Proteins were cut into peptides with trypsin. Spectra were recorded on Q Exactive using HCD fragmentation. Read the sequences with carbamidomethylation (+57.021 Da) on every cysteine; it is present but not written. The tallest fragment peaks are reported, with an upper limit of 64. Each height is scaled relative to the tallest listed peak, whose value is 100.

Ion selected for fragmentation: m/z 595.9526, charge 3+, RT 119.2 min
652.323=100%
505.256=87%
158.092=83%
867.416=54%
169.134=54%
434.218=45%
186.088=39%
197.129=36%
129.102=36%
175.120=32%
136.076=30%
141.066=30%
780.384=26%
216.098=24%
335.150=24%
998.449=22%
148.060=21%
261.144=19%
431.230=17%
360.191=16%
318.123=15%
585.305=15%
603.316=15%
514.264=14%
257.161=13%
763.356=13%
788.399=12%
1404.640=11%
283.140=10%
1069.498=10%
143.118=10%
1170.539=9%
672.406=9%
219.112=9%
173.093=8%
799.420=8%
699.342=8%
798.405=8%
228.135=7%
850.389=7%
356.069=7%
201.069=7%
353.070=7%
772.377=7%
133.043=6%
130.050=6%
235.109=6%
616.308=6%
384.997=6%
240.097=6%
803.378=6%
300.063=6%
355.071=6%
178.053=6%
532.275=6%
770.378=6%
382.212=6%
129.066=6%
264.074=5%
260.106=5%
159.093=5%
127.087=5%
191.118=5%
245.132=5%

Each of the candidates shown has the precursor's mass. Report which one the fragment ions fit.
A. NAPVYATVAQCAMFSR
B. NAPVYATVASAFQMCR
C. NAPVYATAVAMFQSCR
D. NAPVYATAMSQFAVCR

Answer: D (NAPVYATAMSQFAVCR). Matched b and y ions: 8 for A, 9 for B, 11 for C and 16 for D.

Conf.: almost certain, 99%
Marked peaks:
175.120  y1 +R
335.150  y2 +C
434.218  y3 +V
505.256  y4 +A
652.323  y5 +F
780.384  y6 +Q
867.416  y7 +S
998.449  y8 +M
1069.498  y9 +A
1170.539  y10 +T
1404.640  y12 +YA
186.088  b2 +NA
283.140  b3 +P
382.212  b4 +V
616.308  b6 +YA
788.399  b8 +TA
318.123  y2-NH3
763.356  y6-NH3
850.389  y7-NH3
699.342  b7-H2O
770.378  b8-H2O
158.092  a2
169.134  internal PV-CO
173.093  internal AT
191.118  internal FA-CO
197.129  internal PV
216.098  internal SQ
219.112  internal FA
235.109  internal YA
260.106  internal VC
360.191  internal PVY
431.230  internal APVY
532.275  internal PVYAT
603.316  internal PVYATA
133.043  immonium C(cam)
136.076  immonium Y